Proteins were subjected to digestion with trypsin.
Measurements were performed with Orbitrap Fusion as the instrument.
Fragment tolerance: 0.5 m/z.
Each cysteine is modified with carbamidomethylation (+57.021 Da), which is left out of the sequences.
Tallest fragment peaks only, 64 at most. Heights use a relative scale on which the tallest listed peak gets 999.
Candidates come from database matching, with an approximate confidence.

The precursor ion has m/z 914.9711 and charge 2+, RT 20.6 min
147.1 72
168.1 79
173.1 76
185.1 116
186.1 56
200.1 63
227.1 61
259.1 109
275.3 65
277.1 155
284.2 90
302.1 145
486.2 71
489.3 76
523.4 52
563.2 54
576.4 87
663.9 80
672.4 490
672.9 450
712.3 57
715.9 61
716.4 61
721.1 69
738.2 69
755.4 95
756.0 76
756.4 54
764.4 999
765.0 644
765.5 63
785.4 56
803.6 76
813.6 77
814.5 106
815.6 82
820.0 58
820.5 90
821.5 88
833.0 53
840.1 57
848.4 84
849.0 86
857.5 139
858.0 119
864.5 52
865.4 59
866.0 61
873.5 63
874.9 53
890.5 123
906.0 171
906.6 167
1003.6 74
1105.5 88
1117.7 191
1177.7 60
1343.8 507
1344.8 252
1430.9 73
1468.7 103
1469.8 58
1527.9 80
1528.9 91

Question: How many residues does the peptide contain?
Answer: 17 residues long.

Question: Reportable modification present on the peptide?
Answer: Nope.

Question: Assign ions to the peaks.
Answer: 147.1 = y1; 275.3 = y2; 489.3 = y4; 576.4 = y5; 803.6 = y7; 890.5 = y8; 1003.6 = y9; 1117.7 = y10; 1343.8 = y12; 672.4 = y12^2; 1430.9 = y13; 715.9 = y13^2; 1527.9 = y14; 764.4 = y14^2; 857.5 = y16^2; 173.1 = b2; 302.1 = b3; 486.2 = b5; 712.3 = b7; 785.4 = y7-H2O; 873.5 = y8-NH3; 755.4 = y14-H2O^2; 820.0 = y15-H2O^2; 848.4 = y16-H2O^2; 284.2 = b3-H2O; 906.0 = parent-H2O^2; 1344.8 = y12+i; 1528.9 = y14+i

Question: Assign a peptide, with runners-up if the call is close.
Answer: DGEPSPENLSNISTLKK, probability 99%

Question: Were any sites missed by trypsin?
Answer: 1: after K16.

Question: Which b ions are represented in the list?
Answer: b2, b3, b5 and b7.